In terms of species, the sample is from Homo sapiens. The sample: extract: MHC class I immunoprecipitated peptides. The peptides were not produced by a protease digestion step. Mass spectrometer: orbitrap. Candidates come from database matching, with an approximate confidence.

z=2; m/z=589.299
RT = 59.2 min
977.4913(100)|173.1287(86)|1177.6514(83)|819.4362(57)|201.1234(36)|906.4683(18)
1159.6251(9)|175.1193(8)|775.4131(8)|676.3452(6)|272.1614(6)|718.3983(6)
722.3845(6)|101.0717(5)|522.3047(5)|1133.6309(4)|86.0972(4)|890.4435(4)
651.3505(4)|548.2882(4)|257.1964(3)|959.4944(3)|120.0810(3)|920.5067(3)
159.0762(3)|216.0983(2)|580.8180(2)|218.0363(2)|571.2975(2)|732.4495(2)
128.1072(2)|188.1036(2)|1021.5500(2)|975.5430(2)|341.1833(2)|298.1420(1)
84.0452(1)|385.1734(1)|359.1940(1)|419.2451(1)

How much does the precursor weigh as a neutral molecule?
The neutral mass is 1176.583 Da, from (m/z − 1.00728) × 2.

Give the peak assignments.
[(175.12, "y1 +R"), (419.25, "y3 +LM"), (548.29, "y4 +E"), (676.35, "y5 +Q"), (775.41, "y6 +V"), (890.44, "y7 +D"), (201.12, "b2 +TV"), (385.17, "b4-H2O"), (173.13, "a2"), (84.05, "E-H2O immonium"), (86.10, "L/I immonium"), (101.07, "Q immonium")]

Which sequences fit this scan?
TVSDVQELMR
Match confidence: 99%
Apparently also in the isolation window: TVASPAEFVTR (2+, m/z 589.31): b3 272.16, b4 359.19, y4 522.30, y5 651.35, y6 722.38, y7 819.44, y8 906.47